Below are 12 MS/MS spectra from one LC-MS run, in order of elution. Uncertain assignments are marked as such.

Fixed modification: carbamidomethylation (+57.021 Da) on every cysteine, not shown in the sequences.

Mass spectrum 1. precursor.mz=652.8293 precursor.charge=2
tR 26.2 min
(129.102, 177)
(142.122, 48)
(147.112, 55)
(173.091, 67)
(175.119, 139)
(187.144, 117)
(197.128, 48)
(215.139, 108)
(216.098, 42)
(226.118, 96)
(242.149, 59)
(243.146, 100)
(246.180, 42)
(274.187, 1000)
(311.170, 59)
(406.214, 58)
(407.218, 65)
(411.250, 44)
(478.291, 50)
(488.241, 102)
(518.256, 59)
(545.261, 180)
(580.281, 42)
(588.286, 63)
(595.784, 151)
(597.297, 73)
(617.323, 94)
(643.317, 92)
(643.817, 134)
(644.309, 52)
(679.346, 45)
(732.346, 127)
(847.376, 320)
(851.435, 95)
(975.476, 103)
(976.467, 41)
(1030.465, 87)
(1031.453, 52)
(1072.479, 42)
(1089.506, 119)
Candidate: LTNKDDVEDVR at M+1
Est. probability: 99%
Modified residues: none | Formula: C53H90N16O22
Peak identities: 274.19 -> y2 | 847.38 -> y7 | 545.26 -> y9++ | 595.78 -> y10++ | 175.12 -> y1 | 643.82 -> precursor-NH3++ | 732.35 -> y6 | 1089.51 -> y9 | 187.14 -> a2 | 215.14 -> b2 | 975.48 -> y8 | 488.24 -> y8++ | 243.15 -> NK internal | 617.32 -> y5 | 643.32 -> precursor-H2O++ | 1030.47 -> b9 | 311.17 -> b3-H2O | 518.26 -> y4 | 197.13 -> b2-H2O | 216.10 -> TN internal | 1072.48 -> y9-NH3

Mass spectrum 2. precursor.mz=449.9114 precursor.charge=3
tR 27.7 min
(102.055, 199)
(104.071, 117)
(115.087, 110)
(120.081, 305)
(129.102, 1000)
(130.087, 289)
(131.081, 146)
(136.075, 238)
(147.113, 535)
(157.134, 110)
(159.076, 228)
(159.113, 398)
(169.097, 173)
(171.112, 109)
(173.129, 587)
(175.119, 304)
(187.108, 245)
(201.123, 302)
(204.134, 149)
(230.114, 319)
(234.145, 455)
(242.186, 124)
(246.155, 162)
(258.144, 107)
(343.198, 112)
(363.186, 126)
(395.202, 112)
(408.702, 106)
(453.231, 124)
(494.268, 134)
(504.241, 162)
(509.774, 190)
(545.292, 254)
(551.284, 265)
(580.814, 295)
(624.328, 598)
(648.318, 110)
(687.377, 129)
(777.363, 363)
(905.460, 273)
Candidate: VSAALKEEGVESK at M+1
Est. probability: 99%
Modified residues: none | Formula: C57H99N15O22
Peak identities: 129.10 -> y1-H2O | 624.33 -> y12++ | 147.11 -> y1 | 234.15 -> y2 | 159.11 -> a2 | 777.36 -> y7 | 230.11 -> SAA internal | 580.81 -> y11++ | 130.09 -> y1-NH3 | 905.46 -> y8 | 545.29 -> y10++ | 187.11 -> b2 | 159.08 -> SA internal | 102.06 -> E immonium | 509.77 -> y9++ | 169.10 -> b2-H2O | 131.08 -> SA-CO internal | 363.19 -> y3 | 242.19 -> LK internal | 453.23 -> y8++ | 343.20 -> SAAL internal | 648.32 -> y6 | 258.14 -> b3

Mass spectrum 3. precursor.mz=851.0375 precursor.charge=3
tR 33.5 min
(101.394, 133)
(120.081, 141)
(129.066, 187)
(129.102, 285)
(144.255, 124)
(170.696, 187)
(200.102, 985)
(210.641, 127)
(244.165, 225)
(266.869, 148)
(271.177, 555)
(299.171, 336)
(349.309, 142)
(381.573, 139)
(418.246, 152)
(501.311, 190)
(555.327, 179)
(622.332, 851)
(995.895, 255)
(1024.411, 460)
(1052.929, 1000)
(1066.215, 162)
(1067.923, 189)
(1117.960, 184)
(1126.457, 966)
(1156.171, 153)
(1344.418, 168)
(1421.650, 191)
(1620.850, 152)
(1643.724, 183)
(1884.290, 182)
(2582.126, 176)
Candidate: GAAVFGGGGGGGDDKDGEDEDADEKPK at M+1
Est. probability: 90%
Modified residues: none | Formula: C103H156N30O46
Peak identities: 1052.93 -> y22++ | 200.10 -> b3 | 1126.46 -> y23++ | 271.18 -> a4 | 1024.41 -> y21++ | 299.17 -> b4 | 129.10 -> y1-H2O | 995.90 -> y20++ | 244.17 -> y2 | 501.31 -> y4 | 129.07 -> b2 | 1117.96 -> y23-NH3++ | 120.08 -> F immonium

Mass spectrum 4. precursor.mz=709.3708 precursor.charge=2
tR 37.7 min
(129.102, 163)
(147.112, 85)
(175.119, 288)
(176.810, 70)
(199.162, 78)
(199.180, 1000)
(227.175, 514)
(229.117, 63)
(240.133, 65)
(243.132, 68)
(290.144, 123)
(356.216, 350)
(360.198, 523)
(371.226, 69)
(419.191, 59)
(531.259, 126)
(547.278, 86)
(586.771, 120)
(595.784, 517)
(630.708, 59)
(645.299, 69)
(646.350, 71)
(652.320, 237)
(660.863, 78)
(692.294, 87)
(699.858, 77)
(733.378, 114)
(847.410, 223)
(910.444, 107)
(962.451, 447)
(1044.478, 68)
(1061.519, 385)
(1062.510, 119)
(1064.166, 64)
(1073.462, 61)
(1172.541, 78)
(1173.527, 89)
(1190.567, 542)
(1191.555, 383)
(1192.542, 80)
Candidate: IIEVDNSVKEDR at M+1
Est. probability: 99%
Modified residues: none | Formula: C59H101N17O23
Peak identities: 199.18 -> a2 | 1190.57 -> y10 | 595.78 -> y10++ | 227.18 -> b2 | 962.45 -> y8 | 1061.52 -> y9 | 356.22 -> b3 | 175.12 -> y1 | 652.32 -> y11++ | 847.41 -> y7 | 531.26 -> y9++ | 290.14 -> y2 | 586.77 -> y10-H2O++ | 733.38 -> y6 | 1173.53 -> y10-NH3 | 547.28 -> y4 | 1172.54 -> y10-H2O | 699.86 -> precursor-H2O++ | 646.35 -> y5 | 1044.48 -> y9-NH3 | 243.13 -> IE internal | 229.12 -> EV internal | 419.19 -> y3

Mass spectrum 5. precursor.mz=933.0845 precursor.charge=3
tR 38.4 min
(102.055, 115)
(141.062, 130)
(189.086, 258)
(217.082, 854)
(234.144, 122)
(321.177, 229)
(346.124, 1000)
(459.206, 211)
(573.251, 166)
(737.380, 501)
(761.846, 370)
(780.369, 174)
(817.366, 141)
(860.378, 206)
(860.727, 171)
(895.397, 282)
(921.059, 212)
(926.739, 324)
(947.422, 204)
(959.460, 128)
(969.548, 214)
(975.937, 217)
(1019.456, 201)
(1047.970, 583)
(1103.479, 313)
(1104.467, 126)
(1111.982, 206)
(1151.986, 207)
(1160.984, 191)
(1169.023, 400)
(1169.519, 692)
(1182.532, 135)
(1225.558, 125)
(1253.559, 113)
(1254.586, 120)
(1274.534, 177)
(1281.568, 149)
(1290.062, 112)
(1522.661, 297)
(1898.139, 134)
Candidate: SEELNQGSGPHHPGDASSLDTSEAASSK at M+2
Est. probability: 99%
Modified residues: none | Formula: C112H175N35O49
Peak identities: 346.12 -> b3 | 217.08 -> b2 | 1169.52 -> y24++ iso1 | 1047.97 -> y22++ | 1169.02 -> y24++ | 761.85 -> y16++ | 926.74 -> precursor-NH3+++ | 1103.48 -> y23-NH3++ | 1522.66 -> y16 | 895.40 -> y9 | 189.09 -> a2 | 321.18 -> y3 | 975.94 -> y20++ | 459.21 -> b4 | 1111.98 -> y23++ | 947.42 -> y19++ | 1019.46 -> y21++ | 780.37 -> y8 | 573.25 -> b5 | 1281.57 -> b26++ | 1182.53 -> y12 | 1225.56 -> y25++ | 234.14 -> y2 | 102.06 -> E immonium | 1290.06 -> y26++

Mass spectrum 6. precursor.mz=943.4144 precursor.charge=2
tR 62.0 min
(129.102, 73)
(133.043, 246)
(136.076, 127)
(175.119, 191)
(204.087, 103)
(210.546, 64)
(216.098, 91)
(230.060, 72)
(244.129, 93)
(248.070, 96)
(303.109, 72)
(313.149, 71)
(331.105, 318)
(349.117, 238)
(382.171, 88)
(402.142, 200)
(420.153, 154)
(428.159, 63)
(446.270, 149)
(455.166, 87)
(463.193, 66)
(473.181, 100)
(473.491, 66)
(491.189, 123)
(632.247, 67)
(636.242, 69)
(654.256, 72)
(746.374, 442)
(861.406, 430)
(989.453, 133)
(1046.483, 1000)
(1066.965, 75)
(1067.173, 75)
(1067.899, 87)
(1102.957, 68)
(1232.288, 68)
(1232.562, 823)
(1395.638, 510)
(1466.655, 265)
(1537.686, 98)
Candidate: CSTAAYWGQN(deam)GNEGTLR
Est. probability: 99%
Modified residues: deamidation on N10 | Formula: C78H116N24O29S
Peak identities: 1046.48 -> y10 | 1232.56 -> y11 | 1395.64 -> y12 | 746.37 -> y7 | 861.41 -> y8 | 331.11 -> b3-H2O | 1466.66 -> y13 | 133.04 -> a1 | 349.12 -> b3 | 402.14 -> b4-H2O | 175.12 -> y1 | 420.15 -> b4 | 446.27 -> y4 | 989.45 -> y9 | 136.08 -> Y immonium | 491.19 -> b5 | 473.18 -> b5-H2O | 1537.69 -> y14 | 248.07 -> b2 | 244.13 -> TAA internal | 230.06 -> b2-H2O | 654.26 -> b6 | 636.24 -> b6-H2O | 463.19 -> a5

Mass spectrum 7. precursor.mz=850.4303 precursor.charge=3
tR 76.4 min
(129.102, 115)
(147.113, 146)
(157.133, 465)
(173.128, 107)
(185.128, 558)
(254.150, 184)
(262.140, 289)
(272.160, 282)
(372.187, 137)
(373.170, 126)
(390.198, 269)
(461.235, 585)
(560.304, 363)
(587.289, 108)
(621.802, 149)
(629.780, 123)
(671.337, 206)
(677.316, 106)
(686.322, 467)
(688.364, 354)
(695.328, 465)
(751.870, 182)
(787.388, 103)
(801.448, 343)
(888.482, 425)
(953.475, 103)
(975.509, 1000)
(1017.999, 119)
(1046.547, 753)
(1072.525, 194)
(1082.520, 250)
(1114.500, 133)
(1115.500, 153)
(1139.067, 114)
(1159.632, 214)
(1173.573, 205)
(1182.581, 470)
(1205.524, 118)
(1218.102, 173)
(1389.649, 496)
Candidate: IASLEESRGETSELASSLQVAQDK at M+1
Est. probability: 99%
Modified residues: none | Formula: C105H178N30O43
Peak identities: 975.51 -> y9 | 1046.55 -> y10 | 461.24 -> y4 | 185.13 -> b2 | 1389.65 -> b13 | 1182.58 -> y22++ | 686.32 -> b13-H2O++ | 157.13 -> a2 | 695.33 -> b13++ | 888.48 -> y8 | 560.30 -> y5 | 688.36 -> y6 | 801.45 -> y7 | 262.14 -> y2 | 272.16 -> b3 | 390.20 -> y3 | 1082.52 -> y20++ | 1159.63 -> y11 | 671.34 -> y6-NH3 | 1173.57 -> b11 | 1072.53 -> b10 | 254.15 -> b3-H2O | 751.87 -> b14++ | 1218.10 -> y23++ | 621.80 -> b12-H2O++ | 147.11 -> y1 | 372.19 -> y3-H2O | 373.17 -> y3-NH3 | 1018.00 -> y19++ | 129.10 -> y1-H2O | 1139.07 -> y21++ | 587.29 -> b11++ | 953.48 -> y18++ | 787.39 -> b15++

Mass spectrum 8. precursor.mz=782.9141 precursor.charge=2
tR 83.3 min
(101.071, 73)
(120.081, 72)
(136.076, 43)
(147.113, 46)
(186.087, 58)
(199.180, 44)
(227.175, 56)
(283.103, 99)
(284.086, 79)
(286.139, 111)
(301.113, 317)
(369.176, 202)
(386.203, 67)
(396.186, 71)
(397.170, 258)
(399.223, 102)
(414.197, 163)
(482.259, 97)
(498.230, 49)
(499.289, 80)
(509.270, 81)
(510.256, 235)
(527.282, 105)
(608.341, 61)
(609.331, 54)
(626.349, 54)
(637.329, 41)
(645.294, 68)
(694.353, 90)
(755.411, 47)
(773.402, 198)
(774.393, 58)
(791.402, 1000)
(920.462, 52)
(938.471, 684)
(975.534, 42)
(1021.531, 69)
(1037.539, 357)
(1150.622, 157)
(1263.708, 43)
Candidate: QGDLLVFPGGGTQFK at M+1
Est. probability: 99%
Modified residues: none | Formula: C72H110N18O21 | Protein match: Methyltransferase (AXG93_3569s1100, A0A176WJV7) | Position in protein: 346-360
Peak identities: 791.40 -> y8 | 938.47 -> y9 | 1037.54 -> y10 | 301.11 -> b3 | 397.17 -> b4-NH3 | 510.26 -> b5-NH3 | 773.40 -> precursor-H2O++ | 414.20 -> b4 | 1150.62 -> y11 | 286.14 -> GDL internal | 527.28 -> b5 | 399.22 -> GDLL internal | 283.10 -> b3-H2O | 694.35 -> y7 | 509.27 -> b5-H2O | 499.29 -> a5 | 284.09 -> b3-NH3 | 101.07 -> a1 | 120.08 -> F immonium | 396.19 -> b4-H2O | 386.20 -> a4 | 608.34 -> b6-H2O | 186.09 -> b2 | 227.18 -> LL internal | 626.35 -> b6 | 920.46 -> y9-H2O | 498.23 -> PGGGTQ internal | 755.41 -> b7-H2O | 147.11 -> y1 | 199.18 -> LL-CO internal | 1263.71 -> y12 | 637.33 -> y6

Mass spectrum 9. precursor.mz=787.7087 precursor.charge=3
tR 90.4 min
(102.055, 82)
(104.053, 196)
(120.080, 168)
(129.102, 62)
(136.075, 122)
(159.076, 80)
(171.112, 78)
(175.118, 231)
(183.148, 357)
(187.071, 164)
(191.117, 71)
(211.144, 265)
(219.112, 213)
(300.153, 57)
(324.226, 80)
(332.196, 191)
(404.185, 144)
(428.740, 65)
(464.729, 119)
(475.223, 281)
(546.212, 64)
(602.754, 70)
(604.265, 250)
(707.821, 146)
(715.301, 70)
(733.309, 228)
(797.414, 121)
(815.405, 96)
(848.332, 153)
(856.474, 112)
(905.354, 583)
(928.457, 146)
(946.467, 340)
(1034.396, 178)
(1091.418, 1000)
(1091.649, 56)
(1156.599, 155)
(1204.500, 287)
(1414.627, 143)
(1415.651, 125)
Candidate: FAILDGPTMPIIGEGDEEANDR at M+1
Est. probability: 99%
Modified residues: none | Formula: C101H158N26O37S
Peak identities: 1091.42 -> y10 | 905.35 -> y8 | 183.15 -> PI-CO internal | 946.47 -> b9 | 1204.50 -> y11 | 475.22 -> y4 | 211.14 -> PI internal | 604.27 -> y5 | 175.12 -> y1 | 733.31 -> y6 | 219.11 -> b2 | 104.05 -> M immonium | 332.20 -> b3 | 1034.40 -> y9 | 120.08 -> F immonium | 187.07 -> GE internal | 1156.60 -> b11 | 848.33 -> y7 | 707.82 -> y13++ | 928.46 -> b9-H2O | 404.19 -> y3 | 1414.63 -> y13 | 797.41 -> b8-H2O | 102.06 -> E immonium | 324.23 -> PII internal | 159.08 -> GE-CO internal | 171.11 -> IG internal | 191.12 -> a2 | 602.75 -> y11++ | 715.30 -> y6-H2O | 546.21 -> y10++ | 300.15 -> IGE internal

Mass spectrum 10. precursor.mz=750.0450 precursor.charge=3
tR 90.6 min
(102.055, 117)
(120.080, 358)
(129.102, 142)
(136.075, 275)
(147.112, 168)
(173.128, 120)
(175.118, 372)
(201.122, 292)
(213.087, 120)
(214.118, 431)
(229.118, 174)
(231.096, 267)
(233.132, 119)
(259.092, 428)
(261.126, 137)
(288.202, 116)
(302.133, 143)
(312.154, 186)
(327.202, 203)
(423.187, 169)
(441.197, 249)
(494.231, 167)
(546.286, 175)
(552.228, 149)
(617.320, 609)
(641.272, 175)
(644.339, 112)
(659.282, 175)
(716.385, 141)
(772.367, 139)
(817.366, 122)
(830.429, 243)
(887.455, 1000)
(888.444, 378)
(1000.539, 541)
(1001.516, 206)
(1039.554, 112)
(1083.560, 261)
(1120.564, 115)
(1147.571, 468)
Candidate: EEVTEAINTLM(ox)IGNVAEELR at M+1
Est. probability: 99%
Modified residues: oxidation on M11 | Formula: C94H159N25O36S | Protein match: Glycosyltransferase (AXG93_2415s1120, A0A176VVU5) | Position in protein: 428-447
Peak identities: 887.46 -> y8 | 617.32 -> y5 | 1000.54 -> y9 | 1147.57 -> y10 | 214.12 -> NV internal | 259.09 -> b2 | 175.12 -> y1 | 201.12 -> VT internal | 231.10 -> a2 | 441.20 -> b4-H2O | 830.43 -> y7 | 546.29 -> y4 | 641.27 -> b6-H2O | 659.28 -> b6 | 229.12 -> EV internal | 302.13 -> TEA internal | 716.39 -> y6 | 772.37 -> b7 | 261.13 -> LM(ox) internal | 173.13 -> VT-CO internal | 233.13 -> LM(ox)-CO internal | 102.06 -> a1 | 288.20 -> y2

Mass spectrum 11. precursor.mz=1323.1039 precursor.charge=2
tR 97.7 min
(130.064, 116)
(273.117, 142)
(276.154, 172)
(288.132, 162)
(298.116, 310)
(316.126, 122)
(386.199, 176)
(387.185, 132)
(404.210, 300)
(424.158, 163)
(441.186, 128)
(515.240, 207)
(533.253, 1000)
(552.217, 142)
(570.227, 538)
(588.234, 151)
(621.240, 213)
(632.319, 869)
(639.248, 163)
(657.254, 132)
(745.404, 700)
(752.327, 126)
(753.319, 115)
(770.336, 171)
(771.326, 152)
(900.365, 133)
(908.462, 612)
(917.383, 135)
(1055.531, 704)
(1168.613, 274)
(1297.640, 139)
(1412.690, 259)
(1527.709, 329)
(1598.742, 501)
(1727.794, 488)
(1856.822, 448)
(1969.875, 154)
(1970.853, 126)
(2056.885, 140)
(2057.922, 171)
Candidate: EWGNTSLEEADDEIFYLVEQEK at M+1
Est. probability: 99%
Modified residues: none | Formula: C117H170N26O44 | Protein match: Serine hydroxymethyltransferase (AXG93_313s1130, A0A176VGA1) | Position in protein: 6-27
Peak identities: 533.25 -> y4 | 632.32 -> y5 | 1055.53 -> y8 | 745.40 -> y6 | 908.46 -> y7 | 570.23 -> b5-H2O | 1598.74 -> y13 | 1727.79 -> y14 | 1856.82 -> y15 | 1527.71 -> y12 | 298.12 -> b2-H2O | 404.21 -> y3 | 1168.61 -> y9 | 1412.69 -> y11 | 515.24 -> y4-H2O | 386.20 -> y3-H2O | 276.15 -> y2 | 770.34 -> b7-H2O | 288.13 -> a2 | 771.33 -> b7-NH3 | 588.23 -> b5 | 273.12 -> GNT internal | 917.38 -> b8 | 900.37 -> b8-NH3 | 387.19 -> y3-NH3 | 657.25 -> b6-H2O | 316.13 -> b2

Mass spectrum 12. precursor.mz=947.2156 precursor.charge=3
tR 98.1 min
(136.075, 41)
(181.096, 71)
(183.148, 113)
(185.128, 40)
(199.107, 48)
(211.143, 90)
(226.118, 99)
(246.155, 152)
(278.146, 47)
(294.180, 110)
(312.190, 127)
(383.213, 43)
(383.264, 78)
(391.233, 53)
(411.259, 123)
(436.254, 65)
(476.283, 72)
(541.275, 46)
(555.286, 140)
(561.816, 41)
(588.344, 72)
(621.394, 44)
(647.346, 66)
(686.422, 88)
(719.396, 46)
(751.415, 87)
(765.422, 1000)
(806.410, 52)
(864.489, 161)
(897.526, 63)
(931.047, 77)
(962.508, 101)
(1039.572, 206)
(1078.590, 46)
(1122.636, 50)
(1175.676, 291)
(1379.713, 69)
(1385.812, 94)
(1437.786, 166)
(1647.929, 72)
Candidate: ALMPQPLPNPPPLAP(ox)LPTLVPLPPDAR at M+1
Est. probability: 55%
Competing matches: ALMPQPLP(ox)NPPPLAPLPTLVPLPPDAR at M+1 (confidence 10%); ALMPQPLPNPPP(ox)LAPLPTLVPLPPDAR at M+1 (confidence 10%); ALMPQPLPNP(ox)PPLAPLPTLVPLPPDAR at M+1 (confidence 5%)
Peak identities (top candidate): 765.42 -> y7 | 1175.68 -> y11 | 1437.79 -> b14 | 864.49 -> y8 | 246.16 -> y2 | 555.29 -> y5 | 312.19 -> LPT internal | 411.26 -> LAP(ox)L internal | 183.15 -> PL-CO internal | 294.18 -> LPT-H2O internal | 962.51 -> b9 | 226.12 -> PQ internal | 211.14 -> PL internal | 751.42 -> b7 | 588.34 -> y11++ | 476.28 -> PPPLA internal | 181.10 -> y3++ | 647.35 -> PQPLPN internal | 436.25 -> PQPL internal | 199.11 -> PT internal | 278.15 -> y5++ | 541.28 -> b5 | 621.39 -> PTLVPL internal | 383.21 -> y7++ | 185.13 -> b2

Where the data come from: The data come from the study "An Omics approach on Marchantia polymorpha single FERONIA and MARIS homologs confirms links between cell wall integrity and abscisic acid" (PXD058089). Sample: Marchantia polymorpha. Experimental condition: run type: fraction series; material: thallus with rhizoids; pooled conditions: Tak-1, Tak-2, Mpfer-1, Mpmri-1; extract: strong cation exchange fractionation; fraction: SCX fraction 6. The protein sample was treated with trypsin for digestion. Mass spectrometer: Q Exactive Plus. Fragmentation method: HCD.